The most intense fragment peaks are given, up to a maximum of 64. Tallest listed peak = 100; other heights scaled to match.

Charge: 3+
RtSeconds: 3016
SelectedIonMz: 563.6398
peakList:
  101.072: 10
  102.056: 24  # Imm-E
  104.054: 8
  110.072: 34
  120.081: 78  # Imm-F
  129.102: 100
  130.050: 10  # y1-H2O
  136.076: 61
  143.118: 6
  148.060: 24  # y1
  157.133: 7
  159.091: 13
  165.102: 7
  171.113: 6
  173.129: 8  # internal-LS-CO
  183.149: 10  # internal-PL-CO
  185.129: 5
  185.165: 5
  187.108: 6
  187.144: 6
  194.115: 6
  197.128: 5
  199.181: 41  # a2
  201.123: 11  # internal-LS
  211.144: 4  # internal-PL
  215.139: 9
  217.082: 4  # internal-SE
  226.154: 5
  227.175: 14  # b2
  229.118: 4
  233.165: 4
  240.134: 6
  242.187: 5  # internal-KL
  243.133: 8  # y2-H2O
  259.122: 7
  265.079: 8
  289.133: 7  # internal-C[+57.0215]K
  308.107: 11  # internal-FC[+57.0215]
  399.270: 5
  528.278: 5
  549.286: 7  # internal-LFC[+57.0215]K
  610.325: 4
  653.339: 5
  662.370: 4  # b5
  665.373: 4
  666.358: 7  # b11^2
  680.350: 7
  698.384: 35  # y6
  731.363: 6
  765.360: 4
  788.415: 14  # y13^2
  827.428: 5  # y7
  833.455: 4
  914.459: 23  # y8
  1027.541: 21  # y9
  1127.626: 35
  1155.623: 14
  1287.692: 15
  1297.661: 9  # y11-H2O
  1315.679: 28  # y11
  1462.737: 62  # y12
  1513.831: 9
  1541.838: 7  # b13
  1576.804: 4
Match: LLFC[+57.0215]KLSEPRSPLE
Match probability: 99%
Modified residues: carbamidomethylation on C4 | Elemental formula: C76H125N19O22S | Intensity explained: 52% | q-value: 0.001 | Organism: Mus musculus | Measured neutral mass: 1687.898 Da

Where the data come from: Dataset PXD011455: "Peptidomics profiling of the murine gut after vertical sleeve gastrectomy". Species: Mus musculus. Experimental condition: extract: 80% acetonitrile supernatant, HLB solid phase extraction, reduced and alkylated peptides. The samples were not digested with a protease. Spectra from Q Exactive.